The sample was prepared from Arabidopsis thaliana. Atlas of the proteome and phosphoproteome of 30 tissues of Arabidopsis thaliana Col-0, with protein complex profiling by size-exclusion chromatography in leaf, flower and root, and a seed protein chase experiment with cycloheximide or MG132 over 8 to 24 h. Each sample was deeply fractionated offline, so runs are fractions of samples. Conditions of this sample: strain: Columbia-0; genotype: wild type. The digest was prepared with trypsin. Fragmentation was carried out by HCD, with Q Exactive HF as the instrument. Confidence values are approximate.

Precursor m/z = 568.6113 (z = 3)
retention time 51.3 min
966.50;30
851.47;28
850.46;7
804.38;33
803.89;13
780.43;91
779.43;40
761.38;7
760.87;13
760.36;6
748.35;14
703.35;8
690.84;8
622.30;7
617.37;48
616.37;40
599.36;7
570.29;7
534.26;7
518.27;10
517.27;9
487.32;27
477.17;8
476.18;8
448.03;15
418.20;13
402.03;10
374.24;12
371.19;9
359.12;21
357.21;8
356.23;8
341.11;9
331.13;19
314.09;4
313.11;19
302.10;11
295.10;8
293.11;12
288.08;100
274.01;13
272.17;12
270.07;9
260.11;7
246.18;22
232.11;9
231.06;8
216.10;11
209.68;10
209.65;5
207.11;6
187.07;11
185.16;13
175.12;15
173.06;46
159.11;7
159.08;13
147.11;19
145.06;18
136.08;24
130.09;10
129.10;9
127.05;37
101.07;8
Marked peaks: 175.12 = y1; 418.20 = y3; 517.27 = y4; 159.11 = a2; 101.07 = immonium Q
Likeliest peptide: VSDGRLDSEDLVQDR
Est. probability: 60%
Measured neutral mass: 1702.812 Da
Probable co-eluting peptide: GDDAYELQVK [z=2] - 147.11 = y1; 173.06 = b2; 246.18 = y2; 288.08 = b3; 359.12 = b4; 374.24 = y3; 487.32 = y4; 616.37 = y5; 779.43 = y6; 850.46 = y7